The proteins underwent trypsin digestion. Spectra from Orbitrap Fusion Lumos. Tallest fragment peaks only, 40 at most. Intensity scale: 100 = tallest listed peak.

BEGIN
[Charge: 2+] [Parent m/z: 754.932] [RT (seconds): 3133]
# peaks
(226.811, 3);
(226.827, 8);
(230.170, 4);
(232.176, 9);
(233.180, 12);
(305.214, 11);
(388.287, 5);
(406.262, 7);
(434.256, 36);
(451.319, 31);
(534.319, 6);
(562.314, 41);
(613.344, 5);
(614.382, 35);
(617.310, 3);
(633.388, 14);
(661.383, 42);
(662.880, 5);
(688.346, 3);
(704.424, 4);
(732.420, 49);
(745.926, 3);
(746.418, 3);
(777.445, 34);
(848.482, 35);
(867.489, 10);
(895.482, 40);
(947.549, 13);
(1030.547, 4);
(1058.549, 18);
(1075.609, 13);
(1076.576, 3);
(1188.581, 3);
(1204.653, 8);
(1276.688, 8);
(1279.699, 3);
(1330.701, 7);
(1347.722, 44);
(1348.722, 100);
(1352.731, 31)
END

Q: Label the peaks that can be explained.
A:
451.319,y1 +K(+304.21)
614.382,y2 +Y
777.445,y3 +Y
848.482,y4 +A
947.549,y5 +V
1075.609,y6 +Q
434.256,b1 +(+304.21)-E
562.314,b2 +Q
661.383,b3 +V
732.420,b4 +A
895.482,b5 +Y
1058.549,b6 +Y
406.262,a1
534.319,a2
633.388,a3
704.424,a4
867.489,a5
1030.547,a6
745.926,precursor-H2O²⁺
746.418,precursor-NH3²⁺
305.214,tag ion

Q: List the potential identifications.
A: (+304.21)-EQVAYYK(+304.21) (99%)

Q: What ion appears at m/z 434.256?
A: m/z 434.256 is identified as b1, representing the first residue (E), charge 1+.

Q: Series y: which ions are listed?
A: y1, y2, y3, y4, y5 and y6.